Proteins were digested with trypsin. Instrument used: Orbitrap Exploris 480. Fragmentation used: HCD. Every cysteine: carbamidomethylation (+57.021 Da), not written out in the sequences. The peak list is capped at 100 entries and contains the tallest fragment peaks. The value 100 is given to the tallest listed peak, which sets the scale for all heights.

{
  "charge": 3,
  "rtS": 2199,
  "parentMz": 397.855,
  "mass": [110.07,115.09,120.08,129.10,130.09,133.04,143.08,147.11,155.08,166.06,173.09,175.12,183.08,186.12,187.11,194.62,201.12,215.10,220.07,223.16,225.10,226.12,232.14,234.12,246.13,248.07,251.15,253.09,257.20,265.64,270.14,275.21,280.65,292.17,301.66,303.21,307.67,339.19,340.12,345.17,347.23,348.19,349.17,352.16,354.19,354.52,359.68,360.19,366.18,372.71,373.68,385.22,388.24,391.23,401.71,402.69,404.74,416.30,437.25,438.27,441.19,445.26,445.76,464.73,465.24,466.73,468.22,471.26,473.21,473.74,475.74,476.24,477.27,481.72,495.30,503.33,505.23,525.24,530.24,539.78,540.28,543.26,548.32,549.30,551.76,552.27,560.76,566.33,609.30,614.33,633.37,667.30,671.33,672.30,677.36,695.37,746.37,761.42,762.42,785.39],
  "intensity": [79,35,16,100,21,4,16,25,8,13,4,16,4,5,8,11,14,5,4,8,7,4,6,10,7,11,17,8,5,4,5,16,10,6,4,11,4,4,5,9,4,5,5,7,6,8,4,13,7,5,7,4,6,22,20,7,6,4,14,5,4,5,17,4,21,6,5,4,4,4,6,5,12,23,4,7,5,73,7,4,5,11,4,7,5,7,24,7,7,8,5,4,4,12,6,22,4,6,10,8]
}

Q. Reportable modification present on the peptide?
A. Nope.

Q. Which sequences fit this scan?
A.
1. AASCLEGDRGR (firm)

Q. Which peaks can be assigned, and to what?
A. a2 (115.09), immonium C(cam) (133.04), b2 (143.08), y1 (175.12), y3^2 (194.62), y2 (232.14), y5^2 (280.65), y6^2 (345.17), y3 (388.24), y7^2 (401.71), y8-NH3^2 (473.21), y8^2 (481.72), y9^2 (525.24), y5-NH3 (543.26), y10-H2O^2 (551.76), y10^2 (560.76), y6-H2O (671.33), y6-NH3 (672.30), y7-NH3 (785.39)

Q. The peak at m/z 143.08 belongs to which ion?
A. For m/z 143.08, the assignment is b2: the first 2 residues (AA), charge 1+.